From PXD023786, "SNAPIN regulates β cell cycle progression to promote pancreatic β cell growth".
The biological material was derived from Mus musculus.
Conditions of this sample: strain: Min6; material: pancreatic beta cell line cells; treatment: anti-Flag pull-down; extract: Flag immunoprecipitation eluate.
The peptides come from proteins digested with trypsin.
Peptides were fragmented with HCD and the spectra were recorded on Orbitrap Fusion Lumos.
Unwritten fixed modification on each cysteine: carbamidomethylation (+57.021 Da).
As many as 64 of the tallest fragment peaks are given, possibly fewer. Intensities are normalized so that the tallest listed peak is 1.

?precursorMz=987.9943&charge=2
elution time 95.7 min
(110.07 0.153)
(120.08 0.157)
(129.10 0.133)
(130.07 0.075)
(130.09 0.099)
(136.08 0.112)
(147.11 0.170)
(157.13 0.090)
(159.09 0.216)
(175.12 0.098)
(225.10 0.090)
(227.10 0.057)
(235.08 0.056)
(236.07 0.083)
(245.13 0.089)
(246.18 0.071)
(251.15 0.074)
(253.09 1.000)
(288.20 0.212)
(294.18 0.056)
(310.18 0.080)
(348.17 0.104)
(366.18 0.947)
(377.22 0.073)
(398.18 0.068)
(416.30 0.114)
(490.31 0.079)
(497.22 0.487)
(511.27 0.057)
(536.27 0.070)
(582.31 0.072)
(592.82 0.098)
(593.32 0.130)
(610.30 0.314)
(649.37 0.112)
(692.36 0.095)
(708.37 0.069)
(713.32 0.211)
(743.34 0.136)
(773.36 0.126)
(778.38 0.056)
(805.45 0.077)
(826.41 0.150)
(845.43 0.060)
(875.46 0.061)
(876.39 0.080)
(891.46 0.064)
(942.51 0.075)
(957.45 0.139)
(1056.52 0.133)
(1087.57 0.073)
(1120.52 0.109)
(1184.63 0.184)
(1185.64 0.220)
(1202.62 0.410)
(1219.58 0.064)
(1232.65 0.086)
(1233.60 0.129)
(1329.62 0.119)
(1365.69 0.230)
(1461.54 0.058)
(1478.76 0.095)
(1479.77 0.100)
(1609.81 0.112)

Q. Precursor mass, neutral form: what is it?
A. 1973.974 Da, which is the difference m/z − 1.00728 multiplied by 2.

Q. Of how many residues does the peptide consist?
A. Its length is 16 residues.

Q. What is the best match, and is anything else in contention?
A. DHLMLYPYHLSDIMVK - 99%

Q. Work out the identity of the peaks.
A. 253.09 b(2)+; 366.18 b(3)+; 497.22 b(4)+; 1202.62 y(10)+; 610.30 b(5)+; 1365.69 y(11)+; 713.32 int PYHLSD; 147.11 y(1)+; 110.07 imm H; 743.34 b(12)++; 129.10 y(1)-H2O+; 773.36 b(6)+; 1609.81 y(13)+; 136.08 imm Y; 348.17 b(3)-H2O+; 1479.77 y(12)+ iso1; 130.09 y(1)-NH3+; 692.36 y(6)+; 1478.76 y(12)+; 225.10 a(2)+; 245.13 int LM; 490.31 y(4)+; 805.45 y(7)+; 942.51 y(8)+; 251.15 int HL; 377.22 y(3)+; 582.31 a(5)+; 246.18 y(2)+; 398.18 int PYH; 511.27 int PYHL; 235.08 b(2)-H2O+

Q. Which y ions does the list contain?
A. y1, y2, y3, y4, y6, y7, y8, y10, y11, y12 and y13.

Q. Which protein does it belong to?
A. Protein FAM91A1 (Fam91a1, Q3UVG3), residues 73 to 88.

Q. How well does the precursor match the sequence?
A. m/z calculated: 987.9944. Resulting error: -0.1 ppm.